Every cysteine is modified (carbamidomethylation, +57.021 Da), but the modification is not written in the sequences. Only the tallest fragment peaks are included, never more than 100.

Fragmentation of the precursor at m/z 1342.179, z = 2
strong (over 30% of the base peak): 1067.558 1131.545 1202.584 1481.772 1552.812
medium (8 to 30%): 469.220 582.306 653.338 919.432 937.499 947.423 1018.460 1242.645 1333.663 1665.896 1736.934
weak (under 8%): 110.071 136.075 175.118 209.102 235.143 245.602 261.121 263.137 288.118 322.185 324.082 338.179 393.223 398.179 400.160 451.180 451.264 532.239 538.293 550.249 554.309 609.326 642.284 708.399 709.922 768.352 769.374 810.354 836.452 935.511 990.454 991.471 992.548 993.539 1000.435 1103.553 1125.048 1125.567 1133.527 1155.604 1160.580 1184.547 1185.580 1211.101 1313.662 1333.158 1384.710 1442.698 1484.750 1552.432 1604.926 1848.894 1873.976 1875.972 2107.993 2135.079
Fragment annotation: 175.118 = y1; 338.179 = y2; 451.264 = y3; 538.293 = y4; 609.326 = y5; 708.399 = y6; 836.452 = y8; 935.511 = y9; 992.548 = y10; 1155.604 = y11; 1242.645 = y12; 1313.662 = y13; 1384.710 = y14; 1481.772 = y15; 1552.812 = y16; 1665.896 = y17; 1736.934 = y18; 1873.976 = y19; 937.499 = y19++; 1067.558 = y21++; 1125.048 = y22++; 1160.580 = y23++; 1211.101 = y24++; 263.137 = b2; 550.249 = b5; 810.354 = b7; 947.423 = b8; 1018.460 = b9; 1131.545 = b10; 1202.584 = b11; 532.239 = b5-H2O; 1000.435 = b9-H2O; 1184.547 = b11-H2O; 235.143 = a2; 919.432 = a8; 1103.553 = a10; 1333.158 = precursor-H2O++; 1333.663 = precursor-NH3++; 209.102 = internal HA; 261.121 = internal PY; 288.118 = internal TAD; 322.185 = internal HAL; 393.223 = internal HALA; 398.179 = internal PYH; 451.180 = internal YTAD; 469.220 = internal PYHA; 653.338 = internal PYHALA; 110.071 = imm H; 136.075 = imm Y
Top candidate: VYTADPYHALAPAASYGVGAVASLYR
Probability correct: 0.99
Not ruled out: none close
Elemental formula: C124H183N31O36
Calculated monoisotopic mass: 2682.3442 Da
Bond coverage: 22 of 25
Precursor neutral mass: 2682.343 Da
Order taken from the database: V1-Y2, P6-Y7, G19-A20

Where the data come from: Organism: Homo sapiens. Enzyme used for proteolysis: trypsin. Acquired with HCD fragmentation.